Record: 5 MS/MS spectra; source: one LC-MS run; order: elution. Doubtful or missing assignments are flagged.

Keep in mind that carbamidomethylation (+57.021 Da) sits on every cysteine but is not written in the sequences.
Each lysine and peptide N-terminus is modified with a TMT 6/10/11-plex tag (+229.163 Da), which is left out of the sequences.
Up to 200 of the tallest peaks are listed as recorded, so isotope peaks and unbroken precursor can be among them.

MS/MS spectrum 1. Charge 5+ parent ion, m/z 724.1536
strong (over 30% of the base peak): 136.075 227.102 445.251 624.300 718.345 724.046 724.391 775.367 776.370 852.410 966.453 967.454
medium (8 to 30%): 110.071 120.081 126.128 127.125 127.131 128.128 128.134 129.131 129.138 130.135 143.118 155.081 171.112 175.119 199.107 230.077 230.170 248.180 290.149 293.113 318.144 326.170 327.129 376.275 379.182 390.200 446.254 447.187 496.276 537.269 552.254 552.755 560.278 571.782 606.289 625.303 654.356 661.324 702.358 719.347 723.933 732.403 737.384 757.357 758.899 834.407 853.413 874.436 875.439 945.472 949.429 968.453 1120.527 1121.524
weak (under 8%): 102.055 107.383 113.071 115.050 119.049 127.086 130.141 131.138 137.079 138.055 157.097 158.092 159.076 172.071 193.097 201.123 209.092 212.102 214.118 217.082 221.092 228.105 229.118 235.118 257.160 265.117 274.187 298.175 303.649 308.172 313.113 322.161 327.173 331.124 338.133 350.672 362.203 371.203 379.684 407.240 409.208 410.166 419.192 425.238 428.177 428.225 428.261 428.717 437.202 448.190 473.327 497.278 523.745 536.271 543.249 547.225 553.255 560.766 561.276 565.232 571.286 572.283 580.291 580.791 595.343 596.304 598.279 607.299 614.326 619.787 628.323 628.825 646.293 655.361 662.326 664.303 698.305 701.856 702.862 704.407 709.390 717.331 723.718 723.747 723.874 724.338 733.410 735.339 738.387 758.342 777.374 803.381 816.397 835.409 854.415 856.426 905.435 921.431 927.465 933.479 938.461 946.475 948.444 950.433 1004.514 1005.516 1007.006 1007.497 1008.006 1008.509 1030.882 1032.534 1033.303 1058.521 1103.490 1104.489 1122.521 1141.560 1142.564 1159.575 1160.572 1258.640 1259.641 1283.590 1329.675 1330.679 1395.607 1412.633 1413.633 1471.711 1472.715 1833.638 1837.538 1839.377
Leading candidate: CFSIDNPGYEPEVVAVHPGGDTVAVGGTDGNVR via the M+2 peak
P(correct): 0.99
Modifications: only the fixed ones
Bonds covered: 19 of 32
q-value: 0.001
Taxon: Mus musculus
Annotation:
102.055	imm E
110.071	imm H
115.050	internal GG
120.081	imm F
126.128	reporter
127.086	internal PG-CO
127.125	reporter
127.131	reporter
128.128	reporter
128.134	reporter
129.131	reporter
129.138	reporter
130.135	reporter
130.141	reporter
131.138	reporter
136.075	imm Y
137.079	imm Y iso1
143.118	internal VA-CO
155.081	internal PG
157.097	internal VG
158.092	y1-NH3
159.076	internal GT
171.112	internal VA
172.071	internal GN
175.119	y1
193.097	internal GY-CO
199.107	internal EP-CO
201.123	internal SI
209.092	internal EP-H2O
212.102	internal NP
214.118	internal NV
217.082	internal DT
221.092	internal GY
227.102	internal EP
228.105	internal EP iso1
229.118	internal ID
230.077	internal DN
230.170	cleaved tag
235.118	internal HP
257.160	y2-NH3
265.117	internal YE-CO
274.187	y2
293.113	internal YE
308.172	internal AVH
318.144	internal PGY
322.161	y6-H2O^2
326.170	internal PEV
327.129	internal DNP
327.173	internal PEV iso1
331.124	internal GGDT
350.672	y7-H2O^2
362.203	a1
371.203	y3-NH3
379.182	y8-H2O^2
379.684	y8-H2O^2 iso1
390.200	b1
407.240	internal VAVH
425.238	internal PEVV
428.177	internal PGGDT
428.225	y4-NH3
428.717	y9-H2O^2
445.251	y4
446.254	y4 iso1
447.187	internal PGYE
448.190	internal PGYE iso1
496.276	internal PEVVA
497.278	internal PEVVA iso1
537.269	b2
543.249	y5-NH3
560.278	y5
561.276	y5 iso1
595.343	internal PEVVAV
596.304	a3
606.289	b3-H2O
624.300	b3
625.303	b3 iso1
661.324	y6
662.326	y6 iso1
709.390	a4
718.345	y7
719.347	y7 iso1
723.747	parent^5
737.384	b4
738.387	b4 iso1
757.357	y8-H2O
758.342	y8-NH3
775.367	y8
776.370	y8 iso1
777.374	y8 iso2
834.407	b5-H2O
835.409	b5-H2O iso1
852.410	b5
853.413	b5 iso1
854.415	b5 iso2
856.426	y9-H2O
874.436	y9
875.439	y9 iso1
927.465	y10-H2O
938.461	a6
945.472	y10
946.475	y10 iso1
948.444	b6-H2O
949.429	b6-NH3
950.433	b6-NH3 iso1
966.453	b6
967.454	b6 iso1
968.453	b6 iso2
1120.527	b8
1121.524	b8 iso1
1122.521	b8 iso2
1283.590	b9
1395.607	b10-NH3
1412.633	b10
1413.633	b10 iso1
1471.711	y16
1472.715	y16 iso1

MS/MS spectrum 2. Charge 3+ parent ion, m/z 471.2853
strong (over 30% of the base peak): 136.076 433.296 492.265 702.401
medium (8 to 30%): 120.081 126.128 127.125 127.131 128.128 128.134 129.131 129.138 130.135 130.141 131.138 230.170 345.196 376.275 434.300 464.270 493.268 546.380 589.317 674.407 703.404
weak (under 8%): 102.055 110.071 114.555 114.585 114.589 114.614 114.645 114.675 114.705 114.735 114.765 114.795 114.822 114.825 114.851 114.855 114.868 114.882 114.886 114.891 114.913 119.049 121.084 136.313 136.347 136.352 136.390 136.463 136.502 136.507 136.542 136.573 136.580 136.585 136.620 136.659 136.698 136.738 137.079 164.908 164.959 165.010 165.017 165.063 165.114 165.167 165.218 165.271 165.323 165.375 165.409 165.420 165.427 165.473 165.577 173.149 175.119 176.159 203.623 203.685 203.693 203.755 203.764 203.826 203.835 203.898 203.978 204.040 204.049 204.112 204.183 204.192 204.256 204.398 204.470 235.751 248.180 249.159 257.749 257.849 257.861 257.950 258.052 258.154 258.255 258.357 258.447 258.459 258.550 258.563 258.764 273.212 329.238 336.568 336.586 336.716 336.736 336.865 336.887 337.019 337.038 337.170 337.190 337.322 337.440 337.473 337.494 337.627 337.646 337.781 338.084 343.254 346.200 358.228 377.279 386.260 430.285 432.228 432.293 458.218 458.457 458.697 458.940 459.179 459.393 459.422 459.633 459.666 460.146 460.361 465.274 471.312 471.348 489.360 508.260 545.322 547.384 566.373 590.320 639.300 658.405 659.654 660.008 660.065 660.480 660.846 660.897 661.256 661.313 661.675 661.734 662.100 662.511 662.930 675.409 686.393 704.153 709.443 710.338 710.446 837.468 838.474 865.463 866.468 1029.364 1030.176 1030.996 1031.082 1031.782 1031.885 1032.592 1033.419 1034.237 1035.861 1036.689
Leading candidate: DFPLYLGK via the M+1 peak
P(correct): 0.99
Modifications: only the fixed ones
Bonds covered: 7 of 7
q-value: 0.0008
Taxon: Mus musculus
Annotation:
120.081	imm F
121.084	imm F iso1
126.128	reporter
127.125	reporter
127.131	reporter
128.128	reporter
128.134	reporter
129.131	reporter
129.138	reporter
130.135	reporter
130.141	reporter
131.138	reporter
136.076	imm Y
230.170	cleaved tag
345.196	b1
346.200	b1 iso1
376.275	y1
377.279	y1 iso1
433.296	y2
434.300	y2 iso1
464.270	a2
465.274	a2 iso1
492.265	b2
493.268	b2 iso1
546.380	y3
547.384	y3 iso1
589.317	b3
590.320	b3 iso1
674.407	a4
675.409	a4 iso1
702.401	b4
703.404	b4 iso1
709.443	y4
710.446	y4 iso1
837.468	a5
838.474	a5 iso1
865.463	b5
866.468	b5 iso1

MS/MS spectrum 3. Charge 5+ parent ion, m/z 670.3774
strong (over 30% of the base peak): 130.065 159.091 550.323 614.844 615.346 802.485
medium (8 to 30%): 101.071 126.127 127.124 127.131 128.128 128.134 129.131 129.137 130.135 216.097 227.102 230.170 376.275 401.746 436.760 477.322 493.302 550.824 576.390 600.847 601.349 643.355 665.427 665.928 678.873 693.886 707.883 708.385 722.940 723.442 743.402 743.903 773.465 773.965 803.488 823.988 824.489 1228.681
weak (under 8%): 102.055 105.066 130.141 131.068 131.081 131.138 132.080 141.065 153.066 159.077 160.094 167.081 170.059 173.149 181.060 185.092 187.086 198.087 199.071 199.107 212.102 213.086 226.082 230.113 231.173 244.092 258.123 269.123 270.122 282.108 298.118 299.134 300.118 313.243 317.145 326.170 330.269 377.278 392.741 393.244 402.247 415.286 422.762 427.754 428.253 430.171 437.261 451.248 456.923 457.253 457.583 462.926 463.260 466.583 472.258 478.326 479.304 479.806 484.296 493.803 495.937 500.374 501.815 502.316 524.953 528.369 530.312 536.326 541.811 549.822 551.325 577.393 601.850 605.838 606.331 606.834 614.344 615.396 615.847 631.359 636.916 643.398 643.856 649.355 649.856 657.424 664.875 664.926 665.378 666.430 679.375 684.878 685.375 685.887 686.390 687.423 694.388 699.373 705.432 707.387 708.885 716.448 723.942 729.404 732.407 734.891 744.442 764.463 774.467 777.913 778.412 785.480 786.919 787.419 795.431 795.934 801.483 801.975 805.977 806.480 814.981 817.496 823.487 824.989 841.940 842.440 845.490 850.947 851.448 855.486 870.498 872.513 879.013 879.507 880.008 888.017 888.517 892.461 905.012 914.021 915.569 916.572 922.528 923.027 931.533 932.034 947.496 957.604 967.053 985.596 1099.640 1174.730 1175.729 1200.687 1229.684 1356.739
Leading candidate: RSALQSINEWASQTTDGKLPEVTK via the M+1 peak
P(correct): 0.99
Modifications: only the fixed ones
Bonds covered: 20 of 23
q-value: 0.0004
Taxon: Mus musculus
Annotation:
101.071	imm Q
102.055	imm E
126.127	reporter
127.124	reporter
127.131	reporter
128.128	reporter
128.134	reporter
129.131	reporter
129.137	reporter
130.135	reporter
130.141	reporter
131.081	internal SA-CO
131.138	reporter
141.065	internal SA-H2O
159.077	internal SA
159.091	imm W
160.094	imm W iso1
198.087	internal QS-H2O
199.107	internal PE-CO
212.102	internal QT-H2O
216.097	internal QS
226.082	internal NE-H2O
227.102	internal PE
230.113	internal QT
230.170	cleaved tag
231.173	cleaved tag iso1
244.092	internal NE
258.123	internal WA
299.134	internal SQT-H2O
317.145	internal SQT
326.170	internal PEV
376.275	y1
377.278	y1 iso1
392.741	y5-H2O^2
393.244	b5^2
401.746	y5^2
402.247	y5^2 iso1
415.286	internal GK
427.754	b6-H2O^2
428.253	b6-H2O^2 iso1
430.171	internal NEW
436.760	b6^2
437.261	b6^2 iso1
477.322	y2
478.326	y2 iso1
484.296	b7-H2O^2
493.302	b7^2
493.803	b7^2 iso1
528.369	internal GKL
530.312	internal DGK
541.811	b8-NH3^2
550.323	b8^2
550.824	b8^2 iso1
551.325	b8^2 iso2
576.390	y3
577.393	y3 iso1
605.838	b9-H2O^2
606.331	b9-NH3^2
606.834	b9-NH3^2 iso1
614.844	b9^2
615.346	b9^2 iso1
615.847	b9^2 iso2
631.359	internal TDGK
636.916	y7^2
643.398	internal DGKL
657.424	b4
665.427	y8^2
665.928	y8^2 iso1
666.430	y8^2 iso2
687.423	y4-H2O
699.373	b10-NH3^2
705.432	y4
707.883	b10^2
708.385	b10^2 iso1
708.885	b10^2 iso2
722.940	y9^2
723.442	y9^2 iso1
723.942	y9^2 iso2
734.891	b11-NH3^2
743.402	b11^2
743.903	b11^2 iso1
764.463	y10-H2O^2
773.465	y10^2
773.965	y10^2 iso1
774.467	y10^2 iso2
777.913	b12-H2O^2
778.412	b12-H2O^2 iso1
785.480	b5
786.919	b12^2
787.419	b12^2 iso1
802.485	y5
803.488	y5 iso1
814.981	y11-H2O^2
823.988	y11^2
824.489	y11^2 iso1
824.989	y11^2 iso2
841.940	b13-H2O^2
842.440	b13-H2O^2 iso1
850.947	b13^2
851.448	b13^2 iso1
855.486	b6-NH3
872.513	b6
879.013	y12-H2O^2
879.507	y12-NH3^2
880.008	y12-NH3^2 iso1
888.017	y12^2
888.517	y12^2 iso1
892.461	b14-H2O^2
915.569	y6
916.572	y6 iso1
922.528	y13-H2O^2
923.027	y13-H2O^2 iso1
931.533	y13^2
932.034	y13^2 iso1
957.604	a7
967.053	y14^2
985.596	b7
1099.640	b8
1200.687	a9
1228.681	b9
1229.684	b9 iso1

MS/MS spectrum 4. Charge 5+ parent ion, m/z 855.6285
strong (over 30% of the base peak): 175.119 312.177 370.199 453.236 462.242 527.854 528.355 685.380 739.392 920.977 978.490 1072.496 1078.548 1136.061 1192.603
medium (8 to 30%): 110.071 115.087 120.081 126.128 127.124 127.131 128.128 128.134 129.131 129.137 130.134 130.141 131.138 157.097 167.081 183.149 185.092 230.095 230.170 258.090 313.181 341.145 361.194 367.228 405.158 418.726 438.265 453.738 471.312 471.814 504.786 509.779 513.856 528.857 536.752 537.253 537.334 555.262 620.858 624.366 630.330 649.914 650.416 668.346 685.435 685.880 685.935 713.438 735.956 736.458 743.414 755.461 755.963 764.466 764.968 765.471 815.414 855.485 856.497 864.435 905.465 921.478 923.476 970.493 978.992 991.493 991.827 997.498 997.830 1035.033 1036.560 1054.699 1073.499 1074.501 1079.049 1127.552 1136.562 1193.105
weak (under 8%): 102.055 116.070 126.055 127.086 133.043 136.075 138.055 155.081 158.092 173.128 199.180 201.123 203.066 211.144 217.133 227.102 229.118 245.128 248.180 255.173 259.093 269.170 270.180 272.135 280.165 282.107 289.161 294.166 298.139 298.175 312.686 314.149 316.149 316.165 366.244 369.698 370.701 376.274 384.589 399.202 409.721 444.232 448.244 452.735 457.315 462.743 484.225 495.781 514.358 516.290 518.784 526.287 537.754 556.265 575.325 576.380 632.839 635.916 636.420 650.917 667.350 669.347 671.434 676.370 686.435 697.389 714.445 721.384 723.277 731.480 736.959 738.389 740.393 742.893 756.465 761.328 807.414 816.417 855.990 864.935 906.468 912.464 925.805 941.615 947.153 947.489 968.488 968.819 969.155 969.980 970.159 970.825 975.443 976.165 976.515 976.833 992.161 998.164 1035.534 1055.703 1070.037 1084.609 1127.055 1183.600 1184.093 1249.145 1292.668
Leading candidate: SGKPLLPFATGPPTECM(+15.99)RDENESPIPCFLAGDHR via the M+3 peak
P(correct): 0.45
Alternatives: SGKPLLPFATGP(+15.99)PTECMRDENESPIPCFLAGDHR via the M+3 peak (prob. 0.15); SGKPLLPFATGPP(+15.99)TECMRDENESPIPCFLAGDHR via the M+3 peak (prob. 0.15); SGKPLLPFATGPPTECMRDENESP(+15.99)IPCFLAGDHR via the M+3 peak (prob. 0.15)
These differ only in where the modification sits.
Taxon: Mus musculus
Annotation (best match):
102.055	imm E
110.071	imm H
120.081	imm F
126.128	reporter
127.124	reporter
127.131	reporter
128.128	reporter
128.134	reporter
129.131	reporter
129.137	reporter
130.134	reporter
130.141	reporter
131.138	reporter
133.043	imm C(cam)
158.092	y1-NH3
175.119	y1
230.170	cleaved tag
280.165	internal SPI-H2O
294.166	y2-H2O
298.175	internal SPI
312.177	y2
313.181	y2 iso1
316.165	internal PFA
366.244	b3^2
399.202	y7-H2O^2
405.158	internal PCF
471.312	b5^2
471.814	b5^2 iso1
484.225	y4
527.854	b6^2
528.355	b6^2 iso1
528.857	b6^2 iso2
536.752	y9^2
537.253	y9^2 iso1
537.754	y9^2 iso2
555.262	y5
556.265	y5 iso1
576.380	b7^2
649.914	b8^2
650.416	b8^2 iso1
650.917	b8^2 iso2
668.346	y6
669.347	y6 iso1
685.435	b9^2
685.935	b9^2 iso1
686.435	b9^2 iso2
731.480	b3
735.956	b10^2
736.458	b10^2 iso1
736.959	b10^2 iso2
755.461	b11-H2O^2
755.963	b11-H2O^2 iso1
756.465	b11-H2O^2 iso2
764.466	b11^2
764.968	b11^2 iso1
765.471	b11^2 iso2
815.414	y7
816.417	y7 iso1
941.615	b5
975.443	y8
1054.699	b6
1055.703	b6 iso1
1072.496	y9
1073.499	y9 iso1
1074.501	y9 iso2

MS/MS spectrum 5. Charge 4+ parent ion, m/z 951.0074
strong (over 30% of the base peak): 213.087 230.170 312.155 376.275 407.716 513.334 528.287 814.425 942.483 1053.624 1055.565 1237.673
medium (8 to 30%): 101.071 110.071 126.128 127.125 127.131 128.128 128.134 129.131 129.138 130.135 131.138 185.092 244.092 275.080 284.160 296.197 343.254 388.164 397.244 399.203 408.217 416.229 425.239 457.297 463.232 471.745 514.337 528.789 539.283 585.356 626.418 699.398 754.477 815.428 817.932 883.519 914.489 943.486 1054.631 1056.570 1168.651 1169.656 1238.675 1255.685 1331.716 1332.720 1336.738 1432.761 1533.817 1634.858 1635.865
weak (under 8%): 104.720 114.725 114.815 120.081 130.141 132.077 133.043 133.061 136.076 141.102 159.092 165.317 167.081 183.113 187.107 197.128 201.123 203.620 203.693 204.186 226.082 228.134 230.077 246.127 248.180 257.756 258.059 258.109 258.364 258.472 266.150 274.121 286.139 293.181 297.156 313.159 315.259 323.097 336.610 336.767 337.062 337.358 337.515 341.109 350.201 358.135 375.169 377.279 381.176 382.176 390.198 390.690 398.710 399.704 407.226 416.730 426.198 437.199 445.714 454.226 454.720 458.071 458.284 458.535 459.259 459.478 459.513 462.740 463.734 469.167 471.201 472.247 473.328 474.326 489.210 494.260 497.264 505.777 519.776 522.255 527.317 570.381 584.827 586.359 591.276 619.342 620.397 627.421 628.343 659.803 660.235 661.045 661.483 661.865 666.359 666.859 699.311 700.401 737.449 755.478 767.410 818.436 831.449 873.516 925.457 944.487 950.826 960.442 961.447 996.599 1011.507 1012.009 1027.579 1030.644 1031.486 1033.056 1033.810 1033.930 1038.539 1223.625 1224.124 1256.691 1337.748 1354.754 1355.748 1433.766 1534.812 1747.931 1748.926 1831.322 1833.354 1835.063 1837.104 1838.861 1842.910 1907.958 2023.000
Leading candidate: LNQNDQLLSVPDVINCLTTTYDGLEQLHK via the M+1 peak
P(correct): 0.98
Modifications: only the fixed ones
Bonds covered: 25 of 28
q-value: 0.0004
Taxon: Mus musculus
Annotation:
101.071	imm Q
110.071	imm H
126.128	reporter
127.125	reporter
127.131	reporter
128.128	reporter
128.134	reporter
129.131	reporter
129.138	reporter
130.135	reporter
130.141	reporter
131.138	reporter
133.043	imm C(cam)
136.076	imm Y
183.113	internal LS-H2O
185.092	internal PD-CO
187.107	internal SV
197.128	internal VP
201.123	internal LS
213.087	internal PD
228.134	internal IN
230.077	internal ND
230.170	cleaved tag
244.092	internal DQ
246.127	internal CL-CO
258.109	internal EQ
266.150	internal SVP-H2O
274.121	internal CL
275.080	internal NC
284.160	internal SVP
286.139	internal DGL
312.155	internal VPD
313.159	internal VPD iso1
315.259	a1
343.254	b1
358.135	internal QND
375.169	internal CLT
376.275	y1
377.279	y1 iso1
388.164	internal INC
397.244	internal LSVP
425.239	internal PDVI
457.297	b2
489.210	internal NCLT
513.334	y2
514.337	y2 iso1
527.317	y7^2
539.283	internal PDVIN
584.827	y8^2
585.356	b3
586.359	b3 iso1
626.418	y3
627.421	y3 iso1
666.359	y9^2
666.859	y9^2 iso1
699.311	internal PDVINC
699.398	b4
700.401	b4 iso1
737.449	y4-NH3
754.477	y4
755.478	y4 iso1
767.410	y11^2
814.425	b5
815.428	b5 iso1
817.932	y12^2
818.436	y12^2 iso1
883.519	y5
914.489	a6
925.457	b6-NH3
942.483	b6
943.486	b6 iso1
944.487	b6 iso2
996.599	y6
1011.507	y15^2
1012.009	y15^2 iso1
1027.579	a7
1038.539	b7-NH3
1053.624	y7
1054.631	y7 iso1
1055.565	b7
1056.570	b7 iso1
1168.651	b8
1169.656	b8 iso1
1223.625	y19^2
1224.124	y19^2 iso1
1237.673	b9-H2O
1238.675	b9-H2O iso1
1255.685	b9
1256.691	b9 iso1
1331.716	y9
1332.720	y9 iso1
1336.738	b10-H2O
1337.748	b10-H2O iso1
1354.754	b10
1355.748	b10 iso1
1432.761	y10
1433.766	y10 iso1
1533.817	y11
1534.812	y11 iso1
1634.858	y12
1635.865	y12 iso1
1747.931	y13
1748.926	y13 iso1
1907.958	y14

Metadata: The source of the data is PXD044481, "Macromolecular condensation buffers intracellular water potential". The material is from Mus musculus. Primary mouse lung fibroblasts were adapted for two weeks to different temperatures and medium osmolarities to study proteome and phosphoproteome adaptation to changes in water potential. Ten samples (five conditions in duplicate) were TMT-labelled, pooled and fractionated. Conditions of this sample: material: primary lung fibroblasts; tmt channels: control, hypoosmotic, hyperosmotic, low temperature, high temperature (duplicates) mixed in one run. The enzyme used for digestion was trypsin. Precursors were fragmented using HCD; instrument: Q Exactive.